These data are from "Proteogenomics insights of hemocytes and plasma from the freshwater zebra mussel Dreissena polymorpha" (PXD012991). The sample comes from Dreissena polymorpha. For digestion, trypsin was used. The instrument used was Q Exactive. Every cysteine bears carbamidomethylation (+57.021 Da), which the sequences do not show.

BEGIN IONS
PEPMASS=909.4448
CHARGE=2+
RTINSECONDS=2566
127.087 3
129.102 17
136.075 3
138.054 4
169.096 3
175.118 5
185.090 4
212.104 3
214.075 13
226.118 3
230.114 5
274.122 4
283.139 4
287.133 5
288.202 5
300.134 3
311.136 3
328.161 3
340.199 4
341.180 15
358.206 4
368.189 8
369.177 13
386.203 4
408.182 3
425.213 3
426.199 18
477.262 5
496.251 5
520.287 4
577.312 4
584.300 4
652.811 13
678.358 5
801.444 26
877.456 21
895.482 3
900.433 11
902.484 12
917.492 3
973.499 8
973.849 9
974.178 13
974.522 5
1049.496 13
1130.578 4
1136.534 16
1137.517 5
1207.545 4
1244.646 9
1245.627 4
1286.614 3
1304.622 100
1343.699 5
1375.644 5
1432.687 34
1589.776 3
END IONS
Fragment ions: 175.118 -> y(1); 520.287 -> y(4); 577.312 -> y(5); 678.358 -> y(6); 877.456 -> y(8); 1049.496 -> y(10); 1136.534 -> y(11); 1304.622 -> y(13); 652.811 -> y(13)²⁺; 1375.644 -> y(14); 1432.687 -> y(15); 230.114 -> b(2); 287.133 -> b(3); 386.203 -> b(4); 1286.614 -> y(13)-H2O; 212.104 -> b(2)-H2O; 368.189 -> b(4)-H2O; 369.177 -> b(4)-NH3; 425.213 -> b(5)-H2O; 426.199 -> b(5)-NH3; 496.251 -> b(6)-H2O; 358.206 -> a(4); 900.433 -> prec-H2O²⁺; 169.096 -> int(AP); 226.118 -> int(GAP)
ID: QTGVGAPASGDAQTGPFTR
Confidence: 99%
PTMs: none | Calculated mass: 1816.8704 Da | Intensity explained: 59% | Source protein: Chitinase (DPMN_170692, A0A9D4DZV5) | Protein positions: 281-299 | Precursor neutral mass: 1816.875 Da